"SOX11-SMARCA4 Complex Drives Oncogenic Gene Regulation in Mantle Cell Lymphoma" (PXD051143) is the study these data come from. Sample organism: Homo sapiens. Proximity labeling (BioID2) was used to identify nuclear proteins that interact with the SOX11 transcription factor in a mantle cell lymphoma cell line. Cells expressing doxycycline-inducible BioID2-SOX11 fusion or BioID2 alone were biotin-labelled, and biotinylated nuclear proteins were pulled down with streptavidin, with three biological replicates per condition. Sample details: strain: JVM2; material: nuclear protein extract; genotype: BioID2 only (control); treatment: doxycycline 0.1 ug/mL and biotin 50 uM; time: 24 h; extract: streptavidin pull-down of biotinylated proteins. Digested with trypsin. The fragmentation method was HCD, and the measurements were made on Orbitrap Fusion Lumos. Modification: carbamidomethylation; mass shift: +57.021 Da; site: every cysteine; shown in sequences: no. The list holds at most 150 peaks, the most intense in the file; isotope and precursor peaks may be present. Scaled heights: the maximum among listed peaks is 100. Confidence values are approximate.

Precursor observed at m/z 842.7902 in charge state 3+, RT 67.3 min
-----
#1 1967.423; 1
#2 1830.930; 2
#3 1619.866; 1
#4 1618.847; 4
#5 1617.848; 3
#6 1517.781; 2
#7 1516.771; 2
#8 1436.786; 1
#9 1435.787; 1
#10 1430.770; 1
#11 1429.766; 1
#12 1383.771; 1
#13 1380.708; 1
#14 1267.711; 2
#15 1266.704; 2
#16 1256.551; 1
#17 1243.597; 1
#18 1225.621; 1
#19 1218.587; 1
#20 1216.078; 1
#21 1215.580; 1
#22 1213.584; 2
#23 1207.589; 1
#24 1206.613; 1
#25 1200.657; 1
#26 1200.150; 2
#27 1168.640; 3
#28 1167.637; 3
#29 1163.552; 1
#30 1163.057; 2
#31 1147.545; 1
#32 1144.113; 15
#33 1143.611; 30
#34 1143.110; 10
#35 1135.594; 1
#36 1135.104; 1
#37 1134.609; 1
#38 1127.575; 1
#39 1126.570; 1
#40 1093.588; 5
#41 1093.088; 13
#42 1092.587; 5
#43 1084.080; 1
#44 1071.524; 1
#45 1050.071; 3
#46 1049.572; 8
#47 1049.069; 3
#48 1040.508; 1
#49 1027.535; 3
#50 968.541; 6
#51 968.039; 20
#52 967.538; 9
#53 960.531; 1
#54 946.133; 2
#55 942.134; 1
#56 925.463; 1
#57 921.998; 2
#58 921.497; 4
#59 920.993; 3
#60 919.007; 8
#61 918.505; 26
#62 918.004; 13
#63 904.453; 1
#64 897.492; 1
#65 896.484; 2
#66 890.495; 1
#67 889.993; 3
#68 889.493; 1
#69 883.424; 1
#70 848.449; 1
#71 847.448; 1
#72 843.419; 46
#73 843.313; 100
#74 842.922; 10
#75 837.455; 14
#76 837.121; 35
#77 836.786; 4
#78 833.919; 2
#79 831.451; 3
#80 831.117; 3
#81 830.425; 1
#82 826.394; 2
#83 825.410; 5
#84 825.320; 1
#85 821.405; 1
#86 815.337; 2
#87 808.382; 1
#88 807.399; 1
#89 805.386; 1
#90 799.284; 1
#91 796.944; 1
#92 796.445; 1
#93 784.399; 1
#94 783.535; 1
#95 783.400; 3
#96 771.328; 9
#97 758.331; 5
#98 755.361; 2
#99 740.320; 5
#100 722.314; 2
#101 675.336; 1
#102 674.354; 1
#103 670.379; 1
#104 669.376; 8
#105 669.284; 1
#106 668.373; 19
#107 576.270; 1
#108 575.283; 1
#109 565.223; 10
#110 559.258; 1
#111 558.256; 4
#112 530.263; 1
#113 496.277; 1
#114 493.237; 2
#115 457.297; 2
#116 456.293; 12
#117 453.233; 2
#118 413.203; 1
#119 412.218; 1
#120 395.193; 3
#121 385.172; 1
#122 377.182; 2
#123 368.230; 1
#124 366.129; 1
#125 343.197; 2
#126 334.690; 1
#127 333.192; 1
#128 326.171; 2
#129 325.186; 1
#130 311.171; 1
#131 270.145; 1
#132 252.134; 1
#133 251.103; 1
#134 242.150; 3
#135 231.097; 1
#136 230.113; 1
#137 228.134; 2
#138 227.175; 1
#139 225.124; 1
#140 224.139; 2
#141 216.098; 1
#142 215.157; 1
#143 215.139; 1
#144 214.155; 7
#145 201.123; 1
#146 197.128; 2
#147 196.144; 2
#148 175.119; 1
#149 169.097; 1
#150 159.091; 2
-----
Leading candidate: QLTSYVGSVRPLVTELDPDAPIR
Certainty: 99%
Mods: none | Elemental formula: C112H184N30O36 | Calculated monoisotopic mass: 2525.3490 Da | Error: -0.1 ppm | Explained intensity: 36% | Cleavages seen: 14 of 22 | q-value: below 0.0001 | Protein: Nuclear pore complex protein Nup107 (NUP107, P57740) | Observed mass: 2525.349 Da | Residues whose order the peaks leave open: Q1-L2, S8-V9, P11-V13, T14-E15, P18-D19, A20-I22
Ions assigned: 169.10 [AP internal], 175.12 [y1], 197.13 [LT-18 internal], 201.12 [VT internal], 214.16 [a2], 215.14 [LT internal], 215.16 [a2 M+1], 224.14 [b2-18], 225.12 [b2-17], 231.10 [TE internal], 242.15 [b2], 251.10 [SY internal], 325.19 [b3-18], 326.17 [b3-17], 334.69 [y6^2+], 343.20 [b3], 368.23 [y3-17], 412.22 [b4-18], 413.20 [b4-17], 456.29 [y4], 457.30 [y4 M+1], 575.28 [b5-18], 576.27 [b5-17], 668.37 [y6], 669.38 [y6 M+1], 670.38 [y6 M+2], 674.35 [b6-18], 675.34 [b6-17], 783.40 [y7], 784.40 [y7 M+1], 796.45 [y14^2+], 796.94 [y14^2+ M+1], 836.79 [prec-18^3+], 837.12 [prec-17^3+], 837.46 [prec-17^3+ M+1], 889.49 [y16^2+], 889.99 [y16^2+ M+1], 890.50 [y16^2+ M+2], 896.48 [y8], 897.49 [y8 M+1], 918.00 [y17^2+], 918.51 [y17^2+ M+1], 919.01 [y17^2+ M+2], 920.99 [b17-18^2+], 921.50 [b17-18^2+ M+1], 922.00 [b17-18^2+ M+2], 967.54 [y18^2+], 1049.07 [y19^2+], 1084.08 [y20-17^2+], 1092.59 [y20^2+], 1126.57 [y10], 1127.58 [y10 M+1], 1143.11 [y21^2+], 1383.77 [b13-17], 1435.79 [y13], 1436.79 [y13 M+1]